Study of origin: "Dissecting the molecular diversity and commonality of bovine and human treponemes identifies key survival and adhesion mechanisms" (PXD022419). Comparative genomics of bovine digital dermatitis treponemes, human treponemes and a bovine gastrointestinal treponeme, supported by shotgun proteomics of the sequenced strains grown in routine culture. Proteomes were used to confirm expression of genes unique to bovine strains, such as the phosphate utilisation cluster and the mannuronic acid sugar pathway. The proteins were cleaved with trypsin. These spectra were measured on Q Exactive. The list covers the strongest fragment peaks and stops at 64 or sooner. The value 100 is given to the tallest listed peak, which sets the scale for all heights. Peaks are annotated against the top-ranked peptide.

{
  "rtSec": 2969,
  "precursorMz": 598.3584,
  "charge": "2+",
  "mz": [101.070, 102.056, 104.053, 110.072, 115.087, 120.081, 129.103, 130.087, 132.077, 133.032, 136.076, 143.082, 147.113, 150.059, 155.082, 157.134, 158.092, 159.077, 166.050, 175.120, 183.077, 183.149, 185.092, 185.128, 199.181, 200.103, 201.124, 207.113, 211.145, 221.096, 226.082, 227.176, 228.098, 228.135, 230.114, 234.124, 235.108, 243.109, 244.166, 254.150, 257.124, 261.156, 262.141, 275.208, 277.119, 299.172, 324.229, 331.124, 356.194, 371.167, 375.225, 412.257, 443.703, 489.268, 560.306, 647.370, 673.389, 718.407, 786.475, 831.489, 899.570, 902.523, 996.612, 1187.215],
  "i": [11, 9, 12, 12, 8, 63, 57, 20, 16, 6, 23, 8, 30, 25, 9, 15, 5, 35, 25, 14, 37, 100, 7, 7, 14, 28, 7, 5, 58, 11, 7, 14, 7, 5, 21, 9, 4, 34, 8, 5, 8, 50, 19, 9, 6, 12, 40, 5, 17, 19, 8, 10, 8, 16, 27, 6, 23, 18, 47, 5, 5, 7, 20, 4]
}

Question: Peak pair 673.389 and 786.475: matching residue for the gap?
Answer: Peak-to-peak difference 113.086; matches leucine or isoleucine (L/I), residue mass 113.084.

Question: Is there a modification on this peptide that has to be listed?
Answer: No modification to report.

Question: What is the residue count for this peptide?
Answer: 11 residues in total.

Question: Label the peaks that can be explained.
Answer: Q immonium = 101.070; y1-H2O = 129.103; y1-NH3 = 130.087; y1 = 147.113; b2-NH3 = 183.077; b2 = 200.103; y2 = 262.141; int(IAN) = 299.172; int(PIL) = 324.229; y3 = 375.225; int(LIAN) = 412.257; y4 = 489.268; y5 = 560.306; y6 = 673.389; y7 = 786.475; y9 = 996.612

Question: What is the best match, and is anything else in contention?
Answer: AQPILIANLDK
Confidence in the match: firm

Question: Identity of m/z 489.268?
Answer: m/z 489.268 is assigned as y4, that is, the last 4 residues (NLDK), charge 1+.

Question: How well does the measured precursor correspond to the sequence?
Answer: Theoretical m/z = 598.3559, thus error = +4.2 ppm.

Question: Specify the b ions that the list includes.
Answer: b2.

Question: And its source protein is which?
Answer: Tetratricopeptide repeat protein (HMPREF9195_01220, A0AA87NQQ2, Treponema medium), residues 610 to 620.